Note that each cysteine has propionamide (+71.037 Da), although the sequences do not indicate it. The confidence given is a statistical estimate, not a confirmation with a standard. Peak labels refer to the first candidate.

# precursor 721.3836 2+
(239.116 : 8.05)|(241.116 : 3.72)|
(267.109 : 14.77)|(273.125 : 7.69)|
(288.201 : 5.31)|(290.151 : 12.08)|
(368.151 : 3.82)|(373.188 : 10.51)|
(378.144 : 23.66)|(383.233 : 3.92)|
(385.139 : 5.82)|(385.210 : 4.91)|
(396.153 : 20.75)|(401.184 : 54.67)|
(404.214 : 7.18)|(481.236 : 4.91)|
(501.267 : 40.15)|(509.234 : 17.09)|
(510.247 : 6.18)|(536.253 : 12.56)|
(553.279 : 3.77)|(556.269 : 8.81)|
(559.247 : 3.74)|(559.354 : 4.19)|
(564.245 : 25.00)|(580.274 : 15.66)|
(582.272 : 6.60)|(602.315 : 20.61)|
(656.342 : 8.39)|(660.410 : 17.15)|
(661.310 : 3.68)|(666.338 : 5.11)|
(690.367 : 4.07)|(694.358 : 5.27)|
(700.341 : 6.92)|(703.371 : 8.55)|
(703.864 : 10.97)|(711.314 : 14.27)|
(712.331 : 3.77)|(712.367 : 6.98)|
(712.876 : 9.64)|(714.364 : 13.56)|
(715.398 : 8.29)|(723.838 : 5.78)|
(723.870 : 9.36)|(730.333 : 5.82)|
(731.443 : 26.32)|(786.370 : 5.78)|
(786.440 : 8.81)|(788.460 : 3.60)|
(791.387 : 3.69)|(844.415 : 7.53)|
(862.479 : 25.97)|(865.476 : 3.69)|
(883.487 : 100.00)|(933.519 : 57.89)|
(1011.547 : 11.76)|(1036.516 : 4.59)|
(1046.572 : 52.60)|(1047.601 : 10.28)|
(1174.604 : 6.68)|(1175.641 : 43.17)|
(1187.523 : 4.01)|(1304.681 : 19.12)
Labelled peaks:
239.116 a2
267.109 b2
288.201 y2
368.151 a3
378.144 b3-H2O
396.153 b3
509.234 b4
559.354 y5
580.274 b5
660.410 y6
711.314 b6
712.367 precursor-H2O++
712.876 precursor-NH3++
731.443 y7
862.479 y8
933.519 y9
1175.641 y11
1304.681 y12
Peptide call: HEEIAMATVTALR
Reliability: 0.99
Modified residues: none; Chemical formula: C61H104N18O20S; Calculated mass: 1440.7395 Da; Matched intensity: 37%; Backbone bonds with an ion: 9 of 12; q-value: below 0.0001; Measured neutral mass: 1440.753 Da; Order taken from the database: V9-A11, L12-R13

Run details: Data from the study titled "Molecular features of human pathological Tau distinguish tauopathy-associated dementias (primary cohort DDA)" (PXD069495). Species of origin: Homo sapiens. The peptides come from proteins digested with trypsin. Acquired on timsTOF Pro.